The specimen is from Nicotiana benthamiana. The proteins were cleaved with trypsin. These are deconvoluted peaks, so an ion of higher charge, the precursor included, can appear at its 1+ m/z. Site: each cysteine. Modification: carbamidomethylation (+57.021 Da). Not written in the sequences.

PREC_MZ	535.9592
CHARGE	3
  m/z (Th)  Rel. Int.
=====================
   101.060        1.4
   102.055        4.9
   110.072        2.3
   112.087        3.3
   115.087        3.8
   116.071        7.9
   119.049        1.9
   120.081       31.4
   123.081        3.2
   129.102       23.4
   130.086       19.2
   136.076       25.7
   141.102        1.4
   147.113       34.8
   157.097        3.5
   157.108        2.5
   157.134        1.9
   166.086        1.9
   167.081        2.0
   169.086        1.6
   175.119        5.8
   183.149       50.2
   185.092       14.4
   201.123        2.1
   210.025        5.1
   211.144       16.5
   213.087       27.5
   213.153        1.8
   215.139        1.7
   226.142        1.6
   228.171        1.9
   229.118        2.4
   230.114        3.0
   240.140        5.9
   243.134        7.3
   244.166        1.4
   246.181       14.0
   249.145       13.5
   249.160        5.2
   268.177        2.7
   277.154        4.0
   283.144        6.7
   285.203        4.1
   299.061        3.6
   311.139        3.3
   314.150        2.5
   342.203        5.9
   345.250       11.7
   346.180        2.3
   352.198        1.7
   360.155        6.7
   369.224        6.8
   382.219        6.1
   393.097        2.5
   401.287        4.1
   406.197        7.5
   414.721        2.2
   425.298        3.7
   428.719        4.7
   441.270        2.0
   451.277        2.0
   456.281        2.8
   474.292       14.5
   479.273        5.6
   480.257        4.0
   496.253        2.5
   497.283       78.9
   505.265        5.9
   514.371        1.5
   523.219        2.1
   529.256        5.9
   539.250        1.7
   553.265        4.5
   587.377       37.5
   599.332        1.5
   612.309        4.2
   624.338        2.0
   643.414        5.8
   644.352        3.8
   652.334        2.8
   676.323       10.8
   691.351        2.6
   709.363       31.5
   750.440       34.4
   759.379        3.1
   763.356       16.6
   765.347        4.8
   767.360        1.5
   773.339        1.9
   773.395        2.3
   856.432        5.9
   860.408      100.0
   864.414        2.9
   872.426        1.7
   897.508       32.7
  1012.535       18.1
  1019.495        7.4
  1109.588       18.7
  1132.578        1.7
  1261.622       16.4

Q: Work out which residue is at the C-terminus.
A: The residue is lysine (K).

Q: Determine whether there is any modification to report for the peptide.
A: No, there is none to report.

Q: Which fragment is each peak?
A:
m/z 102.06: Imm-E
m/z 112.09: Imm-R-NH3
m/z 120.08: Imm-F
m/z 129.10: y1-H2O
m/z 130.09: y1-NH3
m/z 136.08: Imm-Y
m/z 147.11: y1
m/z 185.09: internal-PD-CO
m/z 201.12: internal-EV-CO
m/z 213.09: internal-PD
m/z 215.14: internal-LE-CO
m/z 228.17: y2-H2O
m/z 229.12: internal-EV
m/z 240.14: b4-H2O²⁺
m/z 243.13: internal-LE
m/z 246.18: y2
m/z 249.15: b4²⁺
m/z 249.16: internal-YL-CO
m/z 268.18: b2-NH3
m/z 277.15: internal-YL
m/z 283.14: internal-FY-CO
m/z 285.20: b2
m/z 311.14: internal-FY
m/z 342.20: internal-LEV
m/z 345.25: y3
m/z 346.18: b6-H2O²⁺
m/z 360.16: internal-PDF
m/z 406.20: internal-YLE
m/z 428.72: b7²⁺
m/z 441.27: internal-LEVV
m/z 456.28: y4-H2O
m/z 474.29: y4
m/z 479.27: b4-H2O
m/z 480.26: b4-NH3
m/z 497.28: b4
m/z 505.27: internal-YLEV
m/z 523.22: internal-PDFY
m/z 539.25: internal-DFYL
m/z 553.27: internal-FYLE
m/z 587.38: y5
m/z 652.33: y11-H2O²⁺
m/z 691.35: b6-H2O
m/z 709.36: b6
m/z 750.44: y6
m/z 765.35: internal-PDFYLE
m/z 856.43: b7
m/z 897.51: y7
m/z 1012.54: y8
m/z 1019.50: b8
m/z 1109.59: y9
m/z 1132.58: b9
m/z 1261.62: b10

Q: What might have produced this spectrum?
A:
1. RKPDPDFYLEVVK: 99%

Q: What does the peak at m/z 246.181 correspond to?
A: The signal at m/z 246.181 is annotated y2: the last 2 residues (VK), charge 1+.

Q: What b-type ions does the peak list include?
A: b2, b4, b6, b7, b8, b9 and b10.